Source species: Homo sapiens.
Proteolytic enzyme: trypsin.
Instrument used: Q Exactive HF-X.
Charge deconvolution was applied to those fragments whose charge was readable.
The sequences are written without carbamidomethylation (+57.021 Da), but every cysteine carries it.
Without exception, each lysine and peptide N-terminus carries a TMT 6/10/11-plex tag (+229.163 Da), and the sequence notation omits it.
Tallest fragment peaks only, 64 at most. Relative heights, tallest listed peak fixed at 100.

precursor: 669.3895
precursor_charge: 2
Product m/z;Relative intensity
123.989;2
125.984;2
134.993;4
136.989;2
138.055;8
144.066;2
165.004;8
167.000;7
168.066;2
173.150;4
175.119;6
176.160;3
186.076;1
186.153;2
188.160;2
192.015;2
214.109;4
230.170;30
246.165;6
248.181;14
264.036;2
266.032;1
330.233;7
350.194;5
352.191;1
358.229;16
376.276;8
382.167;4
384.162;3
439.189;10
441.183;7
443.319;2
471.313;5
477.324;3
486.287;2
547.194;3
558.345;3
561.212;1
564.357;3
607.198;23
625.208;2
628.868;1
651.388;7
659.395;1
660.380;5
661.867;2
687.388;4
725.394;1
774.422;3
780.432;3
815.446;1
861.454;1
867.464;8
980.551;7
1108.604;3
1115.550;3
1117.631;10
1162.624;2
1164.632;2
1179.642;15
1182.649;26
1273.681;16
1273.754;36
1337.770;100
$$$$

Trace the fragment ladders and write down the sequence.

With a charge of 2+, the precursor at m/z 669.3895 amounts to 1336.764 Da as a neutral molecule.

y-ion ladder, read starting at the C-terminus, from H2O plus a proton (19.018):
y1 376.276: +357.258 = K(+229.16)
y2 477.324: +101.048 = T
y3 564.357: +87.033 = S
y4 651.388: +87.031 = S
y5 780.432: +129.044 = E
y6 867.464: +87.032 = S
y7 980.551: +113.087 = L/I
Last y -> MH+ (whole peptide): 357.22 = Q with the terminal +229.16

b-ion ladder, read starting at the N-terminus, from a single proton (1.007):
b1 358.229: +357.222 = Q with the terminal +229.16
b2 471.313: +113.084 = L/I
b3 558.345: +87.032 = S
b4 687.388: +129.043 = E
b5 774.422: +87.034 = S
b6 861.454: +87.032 = S
The whole peptide (MH+ - H2O) lies 458.31 above the last b ion, matching a mass that would fit K(+229.16) + T

We match the spectrum to QLSESSTK, calculated mass 1336.760 Da. The mass differences alone cannot distinguish L from I.

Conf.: very high
Assignments: 1337.770 p, 230.170 whole tag, 358.229 b1, 867.464 y6, 376.276 y1, 980.551 y7, 651.388 y4, 330.233 a1, 471.313 b2, 660.380 p-H2O++, 687.388 b4, 564.357 y3, 477.324 y2, 558.345 b3, 774.422 b5, 780.432 y5, 443.319 a2, 659.395 a4, 861.454 b6